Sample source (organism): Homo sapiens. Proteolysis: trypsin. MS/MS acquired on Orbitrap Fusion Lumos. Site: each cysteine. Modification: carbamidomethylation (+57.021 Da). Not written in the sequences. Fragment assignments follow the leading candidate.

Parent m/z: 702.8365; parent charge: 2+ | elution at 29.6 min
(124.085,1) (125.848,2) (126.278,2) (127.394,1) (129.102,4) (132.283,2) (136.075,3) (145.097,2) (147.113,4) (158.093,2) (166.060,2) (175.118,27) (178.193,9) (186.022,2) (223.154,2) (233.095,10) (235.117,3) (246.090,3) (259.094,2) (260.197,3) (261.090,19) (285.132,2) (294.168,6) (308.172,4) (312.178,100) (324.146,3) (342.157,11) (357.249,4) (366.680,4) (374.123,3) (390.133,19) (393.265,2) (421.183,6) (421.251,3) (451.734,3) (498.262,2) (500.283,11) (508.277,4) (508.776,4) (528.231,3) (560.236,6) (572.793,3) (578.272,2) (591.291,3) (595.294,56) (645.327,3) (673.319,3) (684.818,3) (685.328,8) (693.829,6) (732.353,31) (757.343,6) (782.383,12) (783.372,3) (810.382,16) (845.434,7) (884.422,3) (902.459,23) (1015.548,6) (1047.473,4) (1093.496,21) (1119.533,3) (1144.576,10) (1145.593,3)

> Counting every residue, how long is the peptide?
A total of 12 residues.

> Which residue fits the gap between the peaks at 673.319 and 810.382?
Gap 137.063: histidine (H), residue mass 137.059.

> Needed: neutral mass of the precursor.
M = (m/z − 1.00728) × 2 = 1403.658 Da.

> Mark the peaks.
y1 +R = 175.118, y2 +H = 312.178, y5 +PAD = 595.294, y6 +H = 732.353, y6²⁺ = 366.680, y7 +L = 845.434, y8 +G = 902.459, y8²⁺ = 451.734, y9 +L = 1015.548, y9²⁺ = 508.277, y10 +E = 1144.576, y10²⁺ = 572.793, b2 +ME = 261.090, b3 +E = 390.133, b5 +LG = 560.236, b6 +L = 673.319, b7 +H = 810.382, b10 +PAD = 1093.496, y1-NH3 = 158.093, y2-H2O = 294.168, y5-NH3 = 578.272, a2 = 233.095, a6 = 645.327, a7 = 782.383, parent-H2O²⁺ = 693.829, int. HP = 235.117, int. EE = 259.094, int. GLH = 308.172, int. HPAD = 421.183, y9²⁺ iso1 = 508.776

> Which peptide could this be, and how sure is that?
{"MEELGLHPADHR": "firm"}